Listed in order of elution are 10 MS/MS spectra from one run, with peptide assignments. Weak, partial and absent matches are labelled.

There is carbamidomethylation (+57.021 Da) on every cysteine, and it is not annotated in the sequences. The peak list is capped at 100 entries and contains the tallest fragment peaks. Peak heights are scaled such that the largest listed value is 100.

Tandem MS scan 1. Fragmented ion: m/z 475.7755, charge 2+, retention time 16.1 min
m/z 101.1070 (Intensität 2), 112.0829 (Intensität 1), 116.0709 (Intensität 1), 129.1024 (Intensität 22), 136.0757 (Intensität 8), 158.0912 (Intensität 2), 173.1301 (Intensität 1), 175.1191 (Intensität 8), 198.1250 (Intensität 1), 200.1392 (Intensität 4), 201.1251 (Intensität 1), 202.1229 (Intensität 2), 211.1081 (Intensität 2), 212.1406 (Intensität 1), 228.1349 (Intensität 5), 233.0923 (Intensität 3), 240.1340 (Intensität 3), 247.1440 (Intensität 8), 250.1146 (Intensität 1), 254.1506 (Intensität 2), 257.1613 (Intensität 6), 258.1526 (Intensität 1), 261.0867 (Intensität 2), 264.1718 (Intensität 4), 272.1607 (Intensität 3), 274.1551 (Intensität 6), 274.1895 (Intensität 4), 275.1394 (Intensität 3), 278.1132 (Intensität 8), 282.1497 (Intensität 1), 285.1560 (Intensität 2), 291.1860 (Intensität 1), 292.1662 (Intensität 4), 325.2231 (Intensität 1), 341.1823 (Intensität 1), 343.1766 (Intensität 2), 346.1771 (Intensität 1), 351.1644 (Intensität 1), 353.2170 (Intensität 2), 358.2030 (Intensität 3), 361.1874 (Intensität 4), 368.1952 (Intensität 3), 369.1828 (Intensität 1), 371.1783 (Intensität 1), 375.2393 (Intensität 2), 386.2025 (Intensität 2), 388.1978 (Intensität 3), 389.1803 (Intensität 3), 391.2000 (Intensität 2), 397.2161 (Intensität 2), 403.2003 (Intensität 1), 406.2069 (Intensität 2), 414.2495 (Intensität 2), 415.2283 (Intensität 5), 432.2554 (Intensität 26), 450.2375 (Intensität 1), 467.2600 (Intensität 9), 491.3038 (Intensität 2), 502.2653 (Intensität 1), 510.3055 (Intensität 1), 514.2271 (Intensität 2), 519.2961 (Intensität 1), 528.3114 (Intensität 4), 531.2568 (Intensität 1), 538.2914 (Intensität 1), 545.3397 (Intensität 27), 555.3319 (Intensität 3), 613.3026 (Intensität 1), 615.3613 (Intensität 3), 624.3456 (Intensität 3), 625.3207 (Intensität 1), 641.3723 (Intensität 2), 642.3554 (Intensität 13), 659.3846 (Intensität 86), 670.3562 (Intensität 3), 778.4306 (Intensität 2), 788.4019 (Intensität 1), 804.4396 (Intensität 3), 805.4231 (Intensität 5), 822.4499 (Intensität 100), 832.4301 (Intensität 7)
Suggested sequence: unassigned
Neutral mass: 949.536 Da

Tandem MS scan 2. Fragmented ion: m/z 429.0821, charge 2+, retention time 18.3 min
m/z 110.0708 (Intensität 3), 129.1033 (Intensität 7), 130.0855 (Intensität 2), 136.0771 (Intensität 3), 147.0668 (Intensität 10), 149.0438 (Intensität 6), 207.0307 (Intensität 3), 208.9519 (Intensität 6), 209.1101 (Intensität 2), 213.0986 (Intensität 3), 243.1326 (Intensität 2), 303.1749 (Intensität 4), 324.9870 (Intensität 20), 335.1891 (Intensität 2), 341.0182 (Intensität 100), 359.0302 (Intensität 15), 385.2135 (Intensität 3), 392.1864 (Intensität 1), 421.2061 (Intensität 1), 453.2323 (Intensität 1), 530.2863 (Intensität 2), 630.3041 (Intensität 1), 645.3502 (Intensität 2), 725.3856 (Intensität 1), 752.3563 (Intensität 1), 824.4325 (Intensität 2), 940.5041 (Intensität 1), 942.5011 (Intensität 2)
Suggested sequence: unknown
Neutral mass: 856.150 Da

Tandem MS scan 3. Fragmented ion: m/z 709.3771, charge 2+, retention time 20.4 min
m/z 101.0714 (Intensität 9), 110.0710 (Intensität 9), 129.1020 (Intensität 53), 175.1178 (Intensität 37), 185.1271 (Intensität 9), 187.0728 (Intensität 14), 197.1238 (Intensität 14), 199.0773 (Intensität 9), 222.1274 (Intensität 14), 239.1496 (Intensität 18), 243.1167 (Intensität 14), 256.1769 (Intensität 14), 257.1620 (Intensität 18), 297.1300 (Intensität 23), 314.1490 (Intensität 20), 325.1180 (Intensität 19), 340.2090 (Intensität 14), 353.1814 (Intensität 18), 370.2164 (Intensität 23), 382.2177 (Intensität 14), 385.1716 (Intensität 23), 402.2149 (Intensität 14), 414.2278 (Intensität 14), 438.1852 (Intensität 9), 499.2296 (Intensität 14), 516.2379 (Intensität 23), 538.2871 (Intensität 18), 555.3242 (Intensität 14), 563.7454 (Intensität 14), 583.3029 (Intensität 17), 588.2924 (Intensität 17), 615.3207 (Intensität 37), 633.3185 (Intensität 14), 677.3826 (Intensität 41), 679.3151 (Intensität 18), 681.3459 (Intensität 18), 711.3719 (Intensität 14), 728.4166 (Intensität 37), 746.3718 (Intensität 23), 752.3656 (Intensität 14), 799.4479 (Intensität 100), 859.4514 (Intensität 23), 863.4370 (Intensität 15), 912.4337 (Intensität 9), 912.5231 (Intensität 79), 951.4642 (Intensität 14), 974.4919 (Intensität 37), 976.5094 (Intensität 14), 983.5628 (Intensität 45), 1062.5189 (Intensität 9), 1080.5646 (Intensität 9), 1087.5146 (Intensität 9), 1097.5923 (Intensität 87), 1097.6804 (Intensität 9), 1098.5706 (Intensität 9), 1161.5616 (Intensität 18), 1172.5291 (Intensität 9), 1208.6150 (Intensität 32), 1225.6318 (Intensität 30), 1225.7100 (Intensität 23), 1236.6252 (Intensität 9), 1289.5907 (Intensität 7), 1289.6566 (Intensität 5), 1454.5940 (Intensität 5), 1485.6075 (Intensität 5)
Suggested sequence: KQNALAIVNSGM[Oxidation]R, 65% or something else, 35%
Neutral mass: 1416.740 Da
Marked peaks:
- 912.5231: y9-CH4SO
- 983.5628: y10-CH4SO
- 677.3826: parent-CH4SO 2+
- 175.1178: y1
- 615.3207: y6-CH4SO
- 1225.6318: b12-H2O
- 239.1496: b2-H2O
- 257.1620: b2
- 679.3151: y6
- 863.4370: y8
- 555.3242: b5
- 976.5094: y9
- 101.0714: Imm-Q
- 1289.6566: y12

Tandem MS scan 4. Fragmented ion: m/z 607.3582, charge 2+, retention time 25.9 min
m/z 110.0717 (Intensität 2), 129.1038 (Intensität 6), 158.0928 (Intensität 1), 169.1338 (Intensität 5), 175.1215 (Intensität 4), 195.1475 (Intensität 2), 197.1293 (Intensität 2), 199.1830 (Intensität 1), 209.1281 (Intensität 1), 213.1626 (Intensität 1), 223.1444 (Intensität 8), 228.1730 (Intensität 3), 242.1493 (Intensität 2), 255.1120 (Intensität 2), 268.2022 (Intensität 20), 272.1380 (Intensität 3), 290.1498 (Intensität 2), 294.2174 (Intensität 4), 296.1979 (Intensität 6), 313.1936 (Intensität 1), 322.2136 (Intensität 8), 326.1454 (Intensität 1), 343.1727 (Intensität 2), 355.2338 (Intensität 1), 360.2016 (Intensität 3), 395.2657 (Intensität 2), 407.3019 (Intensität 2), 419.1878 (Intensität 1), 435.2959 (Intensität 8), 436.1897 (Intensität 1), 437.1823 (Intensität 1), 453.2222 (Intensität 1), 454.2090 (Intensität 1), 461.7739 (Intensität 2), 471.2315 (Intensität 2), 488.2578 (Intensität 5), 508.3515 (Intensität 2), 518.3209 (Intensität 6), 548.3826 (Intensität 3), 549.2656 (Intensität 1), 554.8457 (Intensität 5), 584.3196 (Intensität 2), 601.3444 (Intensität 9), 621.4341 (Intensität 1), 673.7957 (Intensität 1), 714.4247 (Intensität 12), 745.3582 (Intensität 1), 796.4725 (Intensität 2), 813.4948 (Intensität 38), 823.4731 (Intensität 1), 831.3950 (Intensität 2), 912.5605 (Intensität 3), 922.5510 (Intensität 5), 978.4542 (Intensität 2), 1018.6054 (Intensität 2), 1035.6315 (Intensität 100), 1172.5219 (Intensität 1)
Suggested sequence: GWKKILQANR, 90%
Molecular formula: C55H92N18O13; Calculated monoisotopic mass: 1212.7091 Da; Error: -6.0 ppm; Species: Oryctolagus cuniculus; Neutral mass: 1212.702 Da; Residues the ladder does not order: G1-K4, A8-N9
Marked peaks:
- 714.4247: y6
- 601.3444: y5
- 488.2578: y4
- 175.1215: y1
- 360.2016: y3
- 272.1380: y2-NH3
- 471.2315: y4-NH3
- 343.1727: y3-NH3
- 584.3196: y5-NH3
- 158.0928: y1-NH3

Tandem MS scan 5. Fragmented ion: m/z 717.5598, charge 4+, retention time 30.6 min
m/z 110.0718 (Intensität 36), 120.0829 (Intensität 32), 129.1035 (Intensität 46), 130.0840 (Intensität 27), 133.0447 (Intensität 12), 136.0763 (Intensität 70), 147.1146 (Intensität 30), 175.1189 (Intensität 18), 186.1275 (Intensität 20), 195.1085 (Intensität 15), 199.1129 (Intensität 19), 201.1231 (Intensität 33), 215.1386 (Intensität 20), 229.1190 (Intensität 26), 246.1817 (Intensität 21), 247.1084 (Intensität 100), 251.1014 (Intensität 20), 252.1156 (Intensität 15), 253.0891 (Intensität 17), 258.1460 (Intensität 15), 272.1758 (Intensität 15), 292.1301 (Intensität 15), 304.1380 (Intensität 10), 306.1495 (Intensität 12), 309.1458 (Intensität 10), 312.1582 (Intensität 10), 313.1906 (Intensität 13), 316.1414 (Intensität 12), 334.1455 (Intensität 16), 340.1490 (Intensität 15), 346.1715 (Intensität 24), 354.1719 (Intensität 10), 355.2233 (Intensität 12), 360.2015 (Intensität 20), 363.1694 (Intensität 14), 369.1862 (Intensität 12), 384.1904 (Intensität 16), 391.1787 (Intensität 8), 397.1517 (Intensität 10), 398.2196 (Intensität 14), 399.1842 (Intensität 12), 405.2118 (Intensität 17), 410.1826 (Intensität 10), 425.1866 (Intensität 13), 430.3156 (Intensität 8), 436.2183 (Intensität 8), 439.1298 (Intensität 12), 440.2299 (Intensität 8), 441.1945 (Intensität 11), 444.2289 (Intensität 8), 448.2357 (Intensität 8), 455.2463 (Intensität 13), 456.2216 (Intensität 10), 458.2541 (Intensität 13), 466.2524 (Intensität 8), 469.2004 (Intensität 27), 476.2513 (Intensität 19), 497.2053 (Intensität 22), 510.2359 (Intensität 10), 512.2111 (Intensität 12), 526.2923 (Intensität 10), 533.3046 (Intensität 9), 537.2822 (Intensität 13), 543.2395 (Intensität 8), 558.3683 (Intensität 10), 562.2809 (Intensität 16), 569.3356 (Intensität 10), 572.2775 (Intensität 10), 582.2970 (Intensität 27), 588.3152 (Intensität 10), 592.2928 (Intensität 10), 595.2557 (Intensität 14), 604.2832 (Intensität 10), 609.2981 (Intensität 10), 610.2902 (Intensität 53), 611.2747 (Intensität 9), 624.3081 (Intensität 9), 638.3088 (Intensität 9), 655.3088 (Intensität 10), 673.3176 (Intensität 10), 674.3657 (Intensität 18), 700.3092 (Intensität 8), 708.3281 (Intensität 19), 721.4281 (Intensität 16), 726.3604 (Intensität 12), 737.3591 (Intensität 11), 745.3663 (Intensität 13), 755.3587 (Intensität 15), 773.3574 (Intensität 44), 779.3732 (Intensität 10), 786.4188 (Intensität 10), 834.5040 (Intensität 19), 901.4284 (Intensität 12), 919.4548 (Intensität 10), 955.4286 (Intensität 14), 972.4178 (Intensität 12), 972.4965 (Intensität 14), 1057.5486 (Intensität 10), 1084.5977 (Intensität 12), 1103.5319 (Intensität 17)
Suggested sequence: unknown
Neutral mass: 2866.210 Da

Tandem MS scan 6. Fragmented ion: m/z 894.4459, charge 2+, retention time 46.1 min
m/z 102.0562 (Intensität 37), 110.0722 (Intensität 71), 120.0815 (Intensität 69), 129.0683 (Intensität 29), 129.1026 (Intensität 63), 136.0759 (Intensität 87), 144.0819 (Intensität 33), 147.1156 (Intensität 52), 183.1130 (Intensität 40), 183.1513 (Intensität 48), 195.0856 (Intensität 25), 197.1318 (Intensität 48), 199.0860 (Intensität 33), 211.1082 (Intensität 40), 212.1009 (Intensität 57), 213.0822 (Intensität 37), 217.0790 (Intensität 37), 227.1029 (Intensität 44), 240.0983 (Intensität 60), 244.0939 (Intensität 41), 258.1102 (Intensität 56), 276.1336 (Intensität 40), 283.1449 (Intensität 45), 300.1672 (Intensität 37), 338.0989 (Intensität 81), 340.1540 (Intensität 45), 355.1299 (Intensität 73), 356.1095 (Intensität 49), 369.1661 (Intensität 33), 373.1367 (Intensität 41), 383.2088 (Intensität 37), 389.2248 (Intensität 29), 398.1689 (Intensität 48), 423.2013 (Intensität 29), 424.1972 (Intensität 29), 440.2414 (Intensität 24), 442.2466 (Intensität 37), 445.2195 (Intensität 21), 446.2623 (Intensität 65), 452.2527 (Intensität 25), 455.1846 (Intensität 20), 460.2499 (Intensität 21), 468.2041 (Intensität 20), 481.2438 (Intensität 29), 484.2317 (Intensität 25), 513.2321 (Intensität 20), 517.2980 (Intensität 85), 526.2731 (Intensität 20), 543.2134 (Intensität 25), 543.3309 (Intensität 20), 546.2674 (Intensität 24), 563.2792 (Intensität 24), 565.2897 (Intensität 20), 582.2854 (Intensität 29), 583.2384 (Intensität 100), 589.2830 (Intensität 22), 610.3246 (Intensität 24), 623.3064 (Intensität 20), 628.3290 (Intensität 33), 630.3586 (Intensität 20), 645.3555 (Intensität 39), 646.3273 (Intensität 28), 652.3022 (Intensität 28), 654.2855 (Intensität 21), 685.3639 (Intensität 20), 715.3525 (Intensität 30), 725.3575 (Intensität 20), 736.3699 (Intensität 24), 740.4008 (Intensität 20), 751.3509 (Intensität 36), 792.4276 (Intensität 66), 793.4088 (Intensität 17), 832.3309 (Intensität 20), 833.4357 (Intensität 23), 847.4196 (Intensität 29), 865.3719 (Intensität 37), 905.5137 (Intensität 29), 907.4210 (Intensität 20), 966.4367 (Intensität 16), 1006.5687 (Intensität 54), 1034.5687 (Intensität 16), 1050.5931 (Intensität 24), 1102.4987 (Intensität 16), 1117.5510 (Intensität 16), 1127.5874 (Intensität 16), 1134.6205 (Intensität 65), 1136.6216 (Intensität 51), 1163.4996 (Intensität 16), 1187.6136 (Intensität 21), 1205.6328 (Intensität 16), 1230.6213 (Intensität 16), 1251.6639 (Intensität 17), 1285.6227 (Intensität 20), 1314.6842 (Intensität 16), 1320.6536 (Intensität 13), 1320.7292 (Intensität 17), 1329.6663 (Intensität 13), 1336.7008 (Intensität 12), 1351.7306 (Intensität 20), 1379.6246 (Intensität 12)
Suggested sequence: no confident match
Neutral mass: 1786.877 Da

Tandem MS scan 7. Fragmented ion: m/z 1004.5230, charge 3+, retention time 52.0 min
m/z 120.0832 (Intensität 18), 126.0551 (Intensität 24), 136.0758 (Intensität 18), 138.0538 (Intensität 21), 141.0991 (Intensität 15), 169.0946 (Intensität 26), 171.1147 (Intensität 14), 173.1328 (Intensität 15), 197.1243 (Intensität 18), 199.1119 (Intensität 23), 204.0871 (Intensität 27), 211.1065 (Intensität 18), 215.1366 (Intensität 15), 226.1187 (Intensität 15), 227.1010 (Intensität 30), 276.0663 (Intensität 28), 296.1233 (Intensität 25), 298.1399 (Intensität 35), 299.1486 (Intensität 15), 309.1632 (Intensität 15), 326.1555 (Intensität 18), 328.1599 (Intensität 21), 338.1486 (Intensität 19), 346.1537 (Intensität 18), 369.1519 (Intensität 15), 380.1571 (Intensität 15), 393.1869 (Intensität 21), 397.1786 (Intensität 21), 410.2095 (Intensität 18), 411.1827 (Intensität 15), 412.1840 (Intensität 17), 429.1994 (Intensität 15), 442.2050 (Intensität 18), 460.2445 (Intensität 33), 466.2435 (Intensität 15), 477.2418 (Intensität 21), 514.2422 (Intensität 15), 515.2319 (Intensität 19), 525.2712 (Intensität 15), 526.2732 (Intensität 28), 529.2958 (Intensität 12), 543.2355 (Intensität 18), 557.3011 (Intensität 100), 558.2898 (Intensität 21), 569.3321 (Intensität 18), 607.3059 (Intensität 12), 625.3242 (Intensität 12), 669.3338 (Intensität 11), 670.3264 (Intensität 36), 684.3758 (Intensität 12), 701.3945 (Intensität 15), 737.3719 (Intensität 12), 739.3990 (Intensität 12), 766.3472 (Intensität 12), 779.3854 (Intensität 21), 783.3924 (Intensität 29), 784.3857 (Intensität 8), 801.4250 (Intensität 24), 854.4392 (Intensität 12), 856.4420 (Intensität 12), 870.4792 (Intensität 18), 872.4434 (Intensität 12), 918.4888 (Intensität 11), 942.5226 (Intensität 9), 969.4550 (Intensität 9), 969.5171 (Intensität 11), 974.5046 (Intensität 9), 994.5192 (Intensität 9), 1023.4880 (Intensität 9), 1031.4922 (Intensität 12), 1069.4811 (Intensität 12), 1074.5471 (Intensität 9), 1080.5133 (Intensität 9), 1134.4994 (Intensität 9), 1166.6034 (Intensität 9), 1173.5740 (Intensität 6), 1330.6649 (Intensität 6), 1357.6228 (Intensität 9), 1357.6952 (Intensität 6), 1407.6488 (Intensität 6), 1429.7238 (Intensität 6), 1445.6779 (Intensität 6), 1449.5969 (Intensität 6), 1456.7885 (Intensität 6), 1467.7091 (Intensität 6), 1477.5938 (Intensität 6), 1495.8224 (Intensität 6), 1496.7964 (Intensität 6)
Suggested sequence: GPNQYKIPAICDIPAELNVTFLPPSEK, 80% or something else, 20%
Neutral mass: 3010.547 Da
Marked peaks:
- 557.3011: y5
- 670.3264: b6-H2O
- 298.1399: PAE internal
- 460.2445: y4
- 801.4250: b7
- 397.1786: b4
- 120.0832: Imm-F
- 136.0758: Imm-Y
- 380.1571: b4-NH3
- 918.4888: y8
- 969.5171: b9
- 784.3857: b14 2+

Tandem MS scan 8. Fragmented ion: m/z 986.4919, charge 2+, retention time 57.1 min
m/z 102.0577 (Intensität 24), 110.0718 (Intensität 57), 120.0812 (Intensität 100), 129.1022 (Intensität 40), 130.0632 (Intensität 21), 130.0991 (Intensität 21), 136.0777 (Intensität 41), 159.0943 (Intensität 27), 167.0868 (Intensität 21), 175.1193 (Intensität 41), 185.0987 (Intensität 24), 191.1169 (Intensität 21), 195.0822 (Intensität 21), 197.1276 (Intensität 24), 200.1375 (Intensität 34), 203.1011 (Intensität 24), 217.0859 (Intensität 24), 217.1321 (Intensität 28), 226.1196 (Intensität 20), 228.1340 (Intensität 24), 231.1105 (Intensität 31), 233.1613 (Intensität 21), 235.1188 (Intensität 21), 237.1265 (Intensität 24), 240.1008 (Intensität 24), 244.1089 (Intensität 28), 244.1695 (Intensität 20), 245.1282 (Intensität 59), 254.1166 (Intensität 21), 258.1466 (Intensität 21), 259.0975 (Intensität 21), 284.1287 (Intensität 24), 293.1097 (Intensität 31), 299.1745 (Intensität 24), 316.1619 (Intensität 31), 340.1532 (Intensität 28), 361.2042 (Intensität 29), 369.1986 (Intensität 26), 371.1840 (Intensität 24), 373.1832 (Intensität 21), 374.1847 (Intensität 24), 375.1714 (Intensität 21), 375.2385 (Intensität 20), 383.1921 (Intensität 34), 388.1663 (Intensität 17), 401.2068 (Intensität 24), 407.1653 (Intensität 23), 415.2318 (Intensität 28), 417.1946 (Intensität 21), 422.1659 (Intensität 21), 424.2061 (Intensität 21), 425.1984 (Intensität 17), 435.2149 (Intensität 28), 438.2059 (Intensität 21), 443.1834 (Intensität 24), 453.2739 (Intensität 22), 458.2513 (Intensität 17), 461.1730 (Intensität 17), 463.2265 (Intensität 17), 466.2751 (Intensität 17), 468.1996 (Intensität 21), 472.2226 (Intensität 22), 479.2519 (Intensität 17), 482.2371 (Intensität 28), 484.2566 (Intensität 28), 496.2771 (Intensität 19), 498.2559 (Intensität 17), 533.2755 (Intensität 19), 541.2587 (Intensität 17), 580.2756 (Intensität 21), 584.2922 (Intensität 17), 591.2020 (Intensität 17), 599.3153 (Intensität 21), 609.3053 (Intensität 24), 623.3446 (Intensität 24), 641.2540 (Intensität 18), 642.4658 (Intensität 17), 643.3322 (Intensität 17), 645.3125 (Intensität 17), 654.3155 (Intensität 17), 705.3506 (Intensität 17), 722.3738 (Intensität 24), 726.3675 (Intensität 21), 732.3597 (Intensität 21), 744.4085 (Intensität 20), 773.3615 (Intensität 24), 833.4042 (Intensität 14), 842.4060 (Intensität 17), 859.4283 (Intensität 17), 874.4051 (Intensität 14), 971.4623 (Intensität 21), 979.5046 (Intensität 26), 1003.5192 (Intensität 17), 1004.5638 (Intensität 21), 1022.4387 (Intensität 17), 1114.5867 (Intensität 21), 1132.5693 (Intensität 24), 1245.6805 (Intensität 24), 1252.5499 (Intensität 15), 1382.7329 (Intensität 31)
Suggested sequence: no confident match
Neutral mass: 1970.969 Da

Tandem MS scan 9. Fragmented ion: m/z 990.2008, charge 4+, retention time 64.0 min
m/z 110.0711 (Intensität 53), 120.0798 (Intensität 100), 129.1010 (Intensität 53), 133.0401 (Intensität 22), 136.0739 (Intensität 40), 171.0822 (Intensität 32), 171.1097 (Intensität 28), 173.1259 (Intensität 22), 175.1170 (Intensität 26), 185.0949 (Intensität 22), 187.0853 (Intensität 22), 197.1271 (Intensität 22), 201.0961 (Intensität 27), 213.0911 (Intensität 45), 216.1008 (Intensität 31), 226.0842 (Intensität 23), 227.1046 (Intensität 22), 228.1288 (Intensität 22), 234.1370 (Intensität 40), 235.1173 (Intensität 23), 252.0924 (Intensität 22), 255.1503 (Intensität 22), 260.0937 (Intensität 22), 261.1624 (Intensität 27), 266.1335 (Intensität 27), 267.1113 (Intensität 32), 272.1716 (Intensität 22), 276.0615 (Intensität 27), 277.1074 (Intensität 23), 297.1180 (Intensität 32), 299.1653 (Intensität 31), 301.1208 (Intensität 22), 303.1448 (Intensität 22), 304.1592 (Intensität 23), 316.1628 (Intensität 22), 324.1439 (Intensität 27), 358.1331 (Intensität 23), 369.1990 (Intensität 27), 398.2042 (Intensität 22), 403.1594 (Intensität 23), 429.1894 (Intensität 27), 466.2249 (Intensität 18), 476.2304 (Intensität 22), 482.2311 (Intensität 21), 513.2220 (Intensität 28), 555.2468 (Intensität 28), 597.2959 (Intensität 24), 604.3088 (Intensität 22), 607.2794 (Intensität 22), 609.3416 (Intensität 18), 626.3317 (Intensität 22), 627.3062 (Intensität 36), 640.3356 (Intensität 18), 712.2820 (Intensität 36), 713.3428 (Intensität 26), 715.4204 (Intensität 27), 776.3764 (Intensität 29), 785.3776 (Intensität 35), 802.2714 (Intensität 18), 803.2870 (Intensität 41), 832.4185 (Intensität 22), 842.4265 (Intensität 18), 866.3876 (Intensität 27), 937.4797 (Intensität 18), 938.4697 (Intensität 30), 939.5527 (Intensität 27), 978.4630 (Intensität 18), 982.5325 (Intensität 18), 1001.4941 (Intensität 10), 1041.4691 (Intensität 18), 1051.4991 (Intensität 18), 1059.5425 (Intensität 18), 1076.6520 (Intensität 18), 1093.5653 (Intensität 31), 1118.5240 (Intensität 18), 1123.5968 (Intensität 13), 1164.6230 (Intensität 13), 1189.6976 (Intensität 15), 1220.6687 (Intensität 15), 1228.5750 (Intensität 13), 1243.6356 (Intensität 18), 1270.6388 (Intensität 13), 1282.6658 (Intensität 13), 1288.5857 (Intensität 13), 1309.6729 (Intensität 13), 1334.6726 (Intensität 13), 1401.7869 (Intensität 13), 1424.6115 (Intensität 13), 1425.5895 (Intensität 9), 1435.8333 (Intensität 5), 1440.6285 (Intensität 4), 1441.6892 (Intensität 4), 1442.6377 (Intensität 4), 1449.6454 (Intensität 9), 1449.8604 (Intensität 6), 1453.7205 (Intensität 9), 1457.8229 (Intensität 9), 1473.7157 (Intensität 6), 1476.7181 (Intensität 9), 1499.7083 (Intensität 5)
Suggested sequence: not identified
Neutral mass: 3956.774 Da

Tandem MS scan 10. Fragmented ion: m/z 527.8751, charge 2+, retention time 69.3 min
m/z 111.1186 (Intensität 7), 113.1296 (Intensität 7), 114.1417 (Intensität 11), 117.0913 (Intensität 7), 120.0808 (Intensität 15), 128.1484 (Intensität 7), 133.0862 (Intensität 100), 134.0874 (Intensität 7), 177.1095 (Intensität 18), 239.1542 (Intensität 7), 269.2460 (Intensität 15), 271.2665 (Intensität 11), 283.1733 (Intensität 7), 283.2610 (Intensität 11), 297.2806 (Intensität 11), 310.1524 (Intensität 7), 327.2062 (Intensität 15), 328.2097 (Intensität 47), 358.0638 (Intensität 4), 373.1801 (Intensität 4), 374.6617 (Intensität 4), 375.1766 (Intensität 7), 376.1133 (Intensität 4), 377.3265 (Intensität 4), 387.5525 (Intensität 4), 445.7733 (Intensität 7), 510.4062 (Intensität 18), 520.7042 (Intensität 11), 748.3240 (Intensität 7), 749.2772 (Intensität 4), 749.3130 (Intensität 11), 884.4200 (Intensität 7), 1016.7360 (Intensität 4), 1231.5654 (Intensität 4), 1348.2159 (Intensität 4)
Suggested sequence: unassigned
Neutral mass: 1053.736 Da

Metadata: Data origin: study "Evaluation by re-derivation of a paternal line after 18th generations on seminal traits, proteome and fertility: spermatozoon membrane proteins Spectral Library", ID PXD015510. The biological material was derived from Oryctolagus cuniculus cuniculus. Conditions of this sample: strain: paternal line R; material: spermatozoa. Cleaved with trypsin. Mass spectrometer: TripleTOF 5600.